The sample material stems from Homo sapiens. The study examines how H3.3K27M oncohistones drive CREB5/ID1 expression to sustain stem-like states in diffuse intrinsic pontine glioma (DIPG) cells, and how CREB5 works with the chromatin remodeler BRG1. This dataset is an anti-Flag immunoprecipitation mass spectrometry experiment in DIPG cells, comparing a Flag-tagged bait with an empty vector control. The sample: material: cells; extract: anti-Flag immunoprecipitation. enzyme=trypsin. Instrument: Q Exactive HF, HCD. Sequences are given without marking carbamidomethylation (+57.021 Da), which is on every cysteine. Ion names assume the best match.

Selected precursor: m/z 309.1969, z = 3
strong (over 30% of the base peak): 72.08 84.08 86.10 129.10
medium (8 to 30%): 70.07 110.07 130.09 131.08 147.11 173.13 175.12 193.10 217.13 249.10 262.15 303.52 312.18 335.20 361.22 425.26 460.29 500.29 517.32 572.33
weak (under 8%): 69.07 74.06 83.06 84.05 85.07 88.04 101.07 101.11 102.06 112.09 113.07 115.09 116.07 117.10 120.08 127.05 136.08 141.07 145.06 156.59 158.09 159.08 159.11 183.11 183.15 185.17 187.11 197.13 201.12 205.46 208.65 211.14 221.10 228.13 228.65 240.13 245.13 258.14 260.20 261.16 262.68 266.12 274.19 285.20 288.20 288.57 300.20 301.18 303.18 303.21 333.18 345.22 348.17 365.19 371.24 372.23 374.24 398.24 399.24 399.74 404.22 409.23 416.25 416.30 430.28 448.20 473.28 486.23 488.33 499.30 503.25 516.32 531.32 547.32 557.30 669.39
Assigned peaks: 175.12 -> y1+, 312.18 -> y2+, 156.59 -> y2++, 425.26 -> y3+, 572.33 -> y4+, 669.39 -> y5+, 335.20 -> y5++, 399.24 -> y6++, 129.10 -> b2++, 158.09 -> y1-NH3+, 101.11 -> a1+, 303.52 -> parent-NH3+++, 70.07 -> imm. P, 84.08 -> imm. K-NH3, 86.10 -> imm. L/I, 110.07 -> imm. H, 112.09 -> imm. R-NH3, 120.08 -> imm. F
Sequence: KKPFLHR
Estimated confidence: 99%
Calculated mass: 924.5658 Da | Precursor error: +3.4 ppm | Cleavages seen: 6 of 6 | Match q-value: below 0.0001 | Protein match: Histone acetyltransferase KAT6A (KAT6A, Q92794) | Position in protein: 1013-1019 | Residues whose order the peaks leave open: none